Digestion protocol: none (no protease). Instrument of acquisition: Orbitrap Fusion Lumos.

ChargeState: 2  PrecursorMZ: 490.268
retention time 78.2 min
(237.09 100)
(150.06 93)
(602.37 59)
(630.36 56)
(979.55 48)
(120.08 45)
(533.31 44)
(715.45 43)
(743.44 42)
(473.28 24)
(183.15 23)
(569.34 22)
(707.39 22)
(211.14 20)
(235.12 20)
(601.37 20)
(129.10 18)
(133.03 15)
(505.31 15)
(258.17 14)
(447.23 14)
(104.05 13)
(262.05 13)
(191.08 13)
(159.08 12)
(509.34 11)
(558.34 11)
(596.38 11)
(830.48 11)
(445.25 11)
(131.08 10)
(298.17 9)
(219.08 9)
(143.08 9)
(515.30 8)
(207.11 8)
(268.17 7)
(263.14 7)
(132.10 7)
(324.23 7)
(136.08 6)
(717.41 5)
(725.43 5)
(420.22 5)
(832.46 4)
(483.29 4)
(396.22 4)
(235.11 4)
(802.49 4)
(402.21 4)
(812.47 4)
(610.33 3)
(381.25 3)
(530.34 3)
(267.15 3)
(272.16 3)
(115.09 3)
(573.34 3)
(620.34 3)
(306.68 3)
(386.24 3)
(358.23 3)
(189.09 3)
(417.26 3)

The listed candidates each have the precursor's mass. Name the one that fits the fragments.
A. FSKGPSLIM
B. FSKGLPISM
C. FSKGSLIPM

(B)
Matched b and y ions stand at 7 for A, 10 for B and 7 for C.

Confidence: 99%
Peak annotations: {"y2": 237.09, "y1": 150.06, "a6": 602.37, "b6": 630.36, "immonium F": 120.08, "b5": 533.31, "a7": 715.45, "b7": 743.44, "int(LP-CO)": 183.15, "int(LP)": 211.14, "a5": 505.31, "y4": 447.23, "immonium M": 104.05, "b8": 830.48, "int(PIS)": 298.17, "y2-H2O": 219.08, "b5-H2O": 515.30, "a2": 207.11, "int(GLP)": 268.17, "int(LPI)": 324.23, "b7-H2O": 725.43, "b4": 420.22, "y8": 832.46, "b2": 235.11, "b4-H2O": 402.21, "b8-H2O": 812.47, "int(GLPI)": 381.25, "b6-H2O++": 306.68, "int(SKGL)": 386.24}